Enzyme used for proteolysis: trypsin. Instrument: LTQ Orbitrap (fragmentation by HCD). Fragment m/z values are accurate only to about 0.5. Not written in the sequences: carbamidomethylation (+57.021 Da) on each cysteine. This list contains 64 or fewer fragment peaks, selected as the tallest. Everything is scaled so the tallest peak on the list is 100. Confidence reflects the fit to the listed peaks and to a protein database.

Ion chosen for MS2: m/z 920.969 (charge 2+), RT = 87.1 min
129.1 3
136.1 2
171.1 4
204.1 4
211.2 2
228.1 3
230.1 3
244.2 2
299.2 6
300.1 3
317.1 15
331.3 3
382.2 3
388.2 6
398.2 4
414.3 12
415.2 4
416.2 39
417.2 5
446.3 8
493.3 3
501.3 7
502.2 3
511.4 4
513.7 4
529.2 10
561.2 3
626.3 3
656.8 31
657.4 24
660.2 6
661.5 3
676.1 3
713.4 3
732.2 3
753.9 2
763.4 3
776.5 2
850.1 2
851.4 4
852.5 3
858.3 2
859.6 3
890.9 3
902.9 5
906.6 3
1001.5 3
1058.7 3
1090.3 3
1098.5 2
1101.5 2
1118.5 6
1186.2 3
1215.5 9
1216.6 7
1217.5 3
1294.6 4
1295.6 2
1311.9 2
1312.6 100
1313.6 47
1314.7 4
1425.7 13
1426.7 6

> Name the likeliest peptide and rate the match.
STQVLPPAEEIDDAISR 99%

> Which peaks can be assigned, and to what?
1312.6 -> y12, 1313.6 -> y12 iso1, 416.2 -> b4, 656.8 -> y12++, 317.1 -> b3, 1425.7 -> y13, 529.2 -> b5, 1215.5 -> y11, 446.3 -> y4, 501.3 -> a5, 1216.6 -> y11 iso1, 1426.7 -> y13 iso1, 388.2 -> a4, 299.2 -> b3-H2O, 1118.5 -> y10, 417.2 -> b4 iso1, 1294.6 -> y12-H2O, 511.4 -> b5-H2O, 171.1 -> b2-H2O, 398.2 -> b4-H2O, 626.3 -> b6, 713.4 -> y13++, 561.2 -> y5, 1101.5 -> y10-NH3, 244.2 -> y2-H2O, 776.5 -> b8-H2O

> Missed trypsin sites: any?
No site was missed.

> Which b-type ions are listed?
b3, b4, b5 and b6.

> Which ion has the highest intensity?
At m/z 1312.6 the ion is y12, which denotes the last 12 residues (PPAEEIDDAISR), charge 1+.

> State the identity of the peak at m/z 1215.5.
Ion y11 is the peak at m/z 1215.5: the last 11 residues (PAEEIDDAISR), charge 1+.